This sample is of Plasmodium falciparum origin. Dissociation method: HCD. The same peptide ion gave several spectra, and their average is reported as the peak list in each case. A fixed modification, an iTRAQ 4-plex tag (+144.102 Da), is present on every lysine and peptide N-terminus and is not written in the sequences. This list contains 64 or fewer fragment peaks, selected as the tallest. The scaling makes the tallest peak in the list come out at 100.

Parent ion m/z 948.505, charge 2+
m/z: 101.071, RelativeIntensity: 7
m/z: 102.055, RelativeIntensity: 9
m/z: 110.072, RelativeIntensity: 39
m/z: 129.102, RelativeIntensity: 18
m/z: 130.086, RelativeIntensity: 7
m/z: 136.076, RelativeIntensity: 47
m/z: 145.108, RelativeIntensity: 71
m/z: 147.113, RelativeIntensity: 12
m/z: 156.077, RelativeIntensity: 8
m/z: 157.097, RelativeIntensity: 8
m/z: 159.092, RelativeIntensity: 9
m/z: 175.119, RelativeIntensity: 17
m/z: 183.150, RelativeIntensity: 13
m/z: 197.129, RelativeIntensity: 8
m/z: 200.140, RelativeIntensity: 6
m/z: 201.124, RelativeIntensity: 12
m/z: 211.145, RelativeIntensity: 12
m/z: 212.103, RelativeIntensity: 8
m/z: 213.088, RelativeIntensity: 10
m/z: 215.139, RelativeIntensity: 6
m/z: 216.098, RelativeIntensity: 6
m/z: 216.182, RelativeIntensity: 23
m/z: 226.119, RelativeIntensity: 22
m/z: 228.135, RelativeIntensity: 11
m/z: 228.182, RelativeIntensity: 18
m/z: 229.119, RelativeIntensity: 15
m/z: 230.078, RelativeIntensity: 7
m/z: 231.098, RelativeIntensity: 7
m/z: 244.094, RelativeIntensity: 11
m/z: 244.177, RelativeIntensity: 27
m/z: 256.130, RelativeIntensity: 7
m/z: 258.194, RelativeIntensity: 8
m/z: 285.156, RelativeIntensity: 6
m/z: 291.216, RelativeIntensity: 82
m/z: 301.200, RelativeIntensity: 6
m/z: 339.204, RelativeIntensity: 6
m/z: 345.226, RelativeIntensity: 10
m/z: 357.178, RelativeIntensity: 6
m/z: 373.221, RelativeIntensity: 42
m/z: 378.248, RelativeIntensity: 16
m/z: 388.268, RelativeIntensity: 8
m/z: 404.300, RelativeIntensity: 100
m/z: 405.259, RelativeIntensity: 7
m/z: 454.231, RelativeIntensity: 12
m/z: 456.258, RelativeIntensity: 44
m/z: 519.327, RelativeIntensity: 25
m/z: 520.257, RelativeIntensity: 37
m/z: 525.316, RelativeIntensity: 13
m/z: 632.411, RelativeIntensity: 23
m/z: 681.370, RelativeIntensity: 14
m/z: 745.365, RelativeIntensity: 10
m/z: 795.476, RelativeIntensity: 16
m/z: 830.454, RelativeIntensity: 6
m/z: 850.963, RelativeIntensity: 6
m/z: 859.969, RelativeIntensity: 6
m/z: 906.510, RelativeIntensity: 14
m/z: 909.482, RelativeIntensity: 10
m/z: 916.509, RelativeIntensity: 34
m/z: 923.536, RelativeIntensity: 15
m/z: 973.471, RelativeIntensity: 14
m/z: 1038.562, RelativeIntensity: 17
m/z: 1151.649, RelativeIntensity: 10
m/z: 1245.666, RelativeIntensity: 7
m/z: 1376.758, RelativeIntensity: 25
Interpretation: VEM(+15.99)PQLDQYLDKL [99%]
Modifications: oxidation on M3; Chemical formula: C79[13C]6H138N18[15N]2O26S; Monoisotopic mass: 1894.9954 Da; Order not fixed by the main ion series: P4-Q5, K12-L13
Fragment matches:
m/z: 101.071, RelativeIntensity: 7, assignment: imm. Q
m/z: 102.055, RelativeIntensity: 9, assignment: imm. E
m/z: 110.072, RelativeIntensity: 39, assignment: n/a
m/z: 129.102, RelativeIntensity: 18, assignment: n/a
m/z: 130.086, RelativeIntensity: 7, assignment: n/a
m/z: 136.076, RelativeIntensity: 47, assignment: imm. Y
m/z: 145.108, RelativeIntensity: 71, assignment: tag ion
m/z: 147.113, RelativeIntensity: 12, assignment: n/a
m/z: 156.077, RelativeIntensity: 8, assignment: n/a
m/z: 157.097, RelativeIntensity: 8, assignment: n/a
m/z: 159.092, RelativeIntensity: 9, assignment: n/a
m/z: 175.119, RelativeIntensity: 17, assignment: n/a
m/z: 183.150, RelativeIntensity: 13, assignment: n/a
m/z: 197.129, RelativeIntensity: 8, assignment: n/a
m/z: 200.140, RelativeIntensity: 6, assignment: n/a
m/z: 201.124, RelativeIntensity: 12, assignment: internal LD-CO
m/z: 211.145, RelativeIntensity: 12, assignment: n/a
m/z: 212.103, RelativeIntensity: 8, assignment: n/a
m/z: 213.088, RelativeIntensity: 10, assignment: n/a
m/z: 215.139, RelativeIntensity: 6, assignment: n/a
m/z: 216.098, RelativeIntensity: 6, assignment: internal DQ-CO
m/z: 216.182, RelativeIntensity: 23, assignment: a1
m/z: 226.119, RelativeIntensity: 22, assignment: internal PQ
m/z: 228.135, RelativeIntensity: 11, assignment: n/a
m/z: 228.182, RelativeIntensity: 18, assignment: n/a
m/z: 229.119, RelativeIntensity: 15, assignment: internal LD
m/z: 230.078, RelativeIntensity: 7, assignment: n/a
m/z: 231.098, RelativeIntensity: 7, assignment: n/a
m/z: 244.094, RelativeIntensity: 11, assignment: internal DQ
m/z: 244.177, RelativeIntensity: 27, assignment: b1
m/z: 256.130, RelativeIntensity: 7, assignment: n/a
m/z: 258.194, RelativeIntensity: 8, assignment: n/a
m/z: 285.156, RelativeIntensity: 6, assignment: n/a
m/z: 291.216, RelativeIntensity: 82, assignment: n/a
m/z: 301.200, RelativeIntensity: 6, assignment: n/a
m/z: 339.204, RelativeIntensity: 6, assignment: internal PQL
m/z: 345.226, RelativeIntensity: 10, assignment: a2
m/z: 357.178, RelativeIntensity: 6, assignment: internal QLD
m/z: 373.221, RelativeIntensity: 42, assignment: b2
m/z: 378.248, RelativeIntensity: 16, assignment: n/a
m/z: 388.268, RelativeIntensity: 8, assignment: n/a
m/z: 404.300, RelativeIntensity: 100, assignment: y2
m/z: 405.259, RelativeIntensity: 7, assignment: n/a
m/z: 454.231, RelativeIntensity: 12, assignment: internal PQLD
m/z: 456.258, RelativeIntensity: 44, assignment: b3-CH4SO
m/z: 519.327, RelativeIntensity: 25, assignment: y3
m/z: 520.257, RelativeIntensity: 37, assignment: b3
m/z: 525.316, RelativeIntensity: 13, assignment: n/a
m/z: 632.411, RelativeIntensity: 23, assignment: y4
m/z: 681.370, RelativeIntensity: 14, assignment: b5-CH4SO
m/z: 745.365, RelativeIntensity: 10, assignment: b5
m/z: 795.476, RelativeIntensity: 16, assignment: y5
m/z: 830.454, RelativeIntensity: 6, assignment: n/a
m/z: 850.963, RelativeIntensity: 6, assignment: n/a
m/z: 859.969, RelativeIntensity: 6, assignment: n/a
m/z: 906.510, RelativeIntensity: 14, assignment: y6-NH3
m/z: 909.482, RelativeIntensity: 10, assignment: b7-CH4SO
m/z: 916.509, RelativeIntensity: 34, assignment: prec-CH4SO++
m/z: 923.536, RelativeIntensity: 15, assignment: y6
m/z: 973.471, RelativeIntensity: 14, assignment: n/a
m/z: 1038.562, RelativeIntensity: 17, assignment: y7
m/z: 1151.649, RelativeIntensity: 10, assignment: y8
m/z: 1245.666, RelativeIntensity: 7, assignment: n/a
m/z: 1376.758, RelativeIntensity: 25, assignment: y10